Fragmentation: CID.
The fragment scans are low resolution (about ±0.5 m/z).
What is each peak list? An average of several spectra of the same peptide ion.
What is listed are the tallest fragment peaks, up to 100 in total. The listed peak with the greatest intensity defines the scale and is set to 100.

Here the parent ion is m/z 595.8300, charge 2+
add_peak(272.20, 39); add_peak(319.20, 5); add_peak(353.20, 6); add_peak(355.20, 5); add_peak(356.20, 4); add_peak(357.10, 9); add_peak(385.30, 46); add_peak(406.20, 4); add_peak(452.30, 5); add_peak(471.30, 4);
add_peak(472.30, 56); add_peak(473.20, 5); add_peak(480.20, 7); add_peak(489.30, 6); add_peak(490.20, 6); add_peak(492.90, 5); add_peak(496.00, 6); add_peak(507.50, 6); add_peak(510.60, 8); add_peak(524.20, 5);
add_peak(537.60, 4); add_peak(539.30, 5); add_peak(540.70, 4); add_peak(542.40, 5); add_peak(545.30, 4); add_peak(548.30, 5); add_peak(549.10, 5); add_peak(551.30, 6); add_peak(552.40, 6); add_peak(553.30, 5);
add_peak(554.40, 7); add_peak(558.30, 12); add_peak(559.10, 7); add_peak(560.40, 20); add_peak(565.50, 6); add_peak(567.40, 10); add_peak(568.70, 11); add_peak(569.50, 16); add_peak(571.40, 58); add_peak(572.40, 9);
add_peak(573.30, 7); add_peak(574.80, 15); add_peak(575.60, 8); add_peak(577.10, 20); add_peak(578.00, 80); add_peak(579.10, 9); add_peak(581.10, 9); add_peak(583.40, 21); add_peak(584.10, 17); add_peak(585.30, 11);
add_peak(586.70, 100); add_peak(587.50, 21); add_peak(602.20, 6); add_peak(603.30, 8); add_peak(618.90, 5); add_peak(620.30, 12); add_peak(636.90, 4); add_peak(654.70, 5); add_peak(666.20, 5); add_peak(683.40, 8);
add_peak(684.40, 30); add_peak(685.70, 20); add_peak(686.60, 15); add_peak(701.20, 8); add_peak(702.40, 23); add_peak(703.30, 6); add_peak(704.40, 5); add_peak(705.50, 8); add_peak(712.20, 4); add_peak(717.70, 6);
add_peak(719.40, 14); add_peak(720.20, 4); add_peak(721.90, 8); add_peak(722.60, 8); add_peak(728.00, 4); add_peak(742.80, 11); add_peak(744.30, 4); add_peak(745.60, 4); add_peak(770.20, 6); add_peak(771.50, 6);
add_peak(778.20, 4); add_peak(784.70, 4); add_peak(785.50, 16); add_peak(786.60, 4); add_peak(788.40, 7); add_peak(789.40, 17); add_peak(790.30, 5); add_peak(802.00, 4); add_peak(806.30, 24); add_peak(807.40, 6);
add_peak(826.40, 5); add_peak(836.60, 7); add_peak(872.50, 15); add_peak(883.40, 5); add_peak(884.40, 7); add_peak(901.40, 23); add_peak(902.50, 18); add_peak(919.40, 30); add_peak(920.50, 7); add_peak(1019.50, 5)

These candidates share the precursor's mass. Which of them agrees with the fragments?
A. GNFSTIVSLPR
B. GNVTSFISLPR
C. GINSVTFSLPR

Pick A, GNFSTIVSLPR. b and y ions matched to peaks: 17 for A, 11 for B and 12 for C.

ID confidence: almost certain
Fragment annotation: 586.70: precursor-H2O²⁺ | 571.40: y5 | 472.30: y4 | 385.30: y3 | 272.20: y2 | 919.40: b9 | 684.40: y6 | 806.30: b8 | 901.40: b9-H2O | 702.40: b7-NH3 | 789.40: b8-NH3 | 785.50: y7 | 872.50: y8 | 719.40: b7 | 620.30: b6 | 567.40: y10²⁺ | 572.40: y5 13C | 510.60: y9²⁺ | 603.30: b6-NH3 | 788.40: b8-H2O | 920.50: b9 13C | 489.30: b5-H2O | 807.40: b8 13C | 703.30: b7-NH3 13C | 319.20: b3 | 473.20: y4 13C | 790.30: b8-NH3 13C | 1019.50: y9 | 406.20: b4 | 786.60: y7 13C